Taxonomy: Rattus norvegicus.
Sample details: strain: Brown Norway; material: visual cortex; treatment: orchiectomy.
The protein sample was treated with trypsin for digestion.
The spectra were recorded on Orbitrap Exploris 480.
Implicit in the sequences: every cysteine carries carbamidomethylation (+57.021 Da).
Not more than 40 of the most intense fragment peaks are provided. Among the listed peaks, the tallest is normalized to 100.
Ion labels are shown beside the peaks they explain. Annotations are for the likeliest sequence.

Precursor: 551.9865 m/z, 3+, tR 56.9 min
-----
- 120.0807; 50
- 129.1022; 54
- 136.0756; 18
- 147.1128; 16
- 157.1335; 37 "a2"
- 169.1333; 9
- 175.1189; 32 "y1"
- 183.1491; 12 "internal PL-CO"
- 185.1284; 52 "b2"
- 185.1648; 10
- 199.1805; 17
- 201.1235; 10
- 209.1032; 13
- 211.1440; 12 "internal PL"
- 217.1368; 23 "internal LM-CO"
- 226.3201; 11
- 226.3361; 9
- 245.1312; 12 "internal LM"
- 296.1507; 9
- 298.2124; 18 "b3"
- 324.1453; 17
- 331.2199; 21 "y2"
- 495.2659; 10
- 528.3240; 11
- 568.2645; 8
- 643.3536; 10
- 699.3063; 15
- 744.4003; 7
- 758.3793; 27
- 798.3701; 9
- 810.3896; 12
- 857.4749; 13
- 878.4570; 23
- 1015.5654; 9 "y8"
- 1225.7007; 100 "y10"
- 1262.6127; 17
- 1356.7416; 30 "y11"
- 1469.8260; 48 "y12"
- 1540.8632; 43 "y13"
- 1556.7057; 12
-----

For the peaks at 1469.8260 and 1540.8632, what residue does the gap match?
Between the peaks lies a gap of 71.0372, matching alanine (A), for which the residue mass is 71.0371.

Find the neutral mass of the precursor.
It is 1652.938 Da, since (m/z − 1.00728) × 3 gives that value.

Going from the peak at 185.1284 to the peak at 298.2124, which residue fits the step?
Observed 113.0840, residue mass 113.0841, matched to leucine or isoleucine (L/I).

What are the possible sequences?
IALMPLLQAEKDRR (prob. 99%)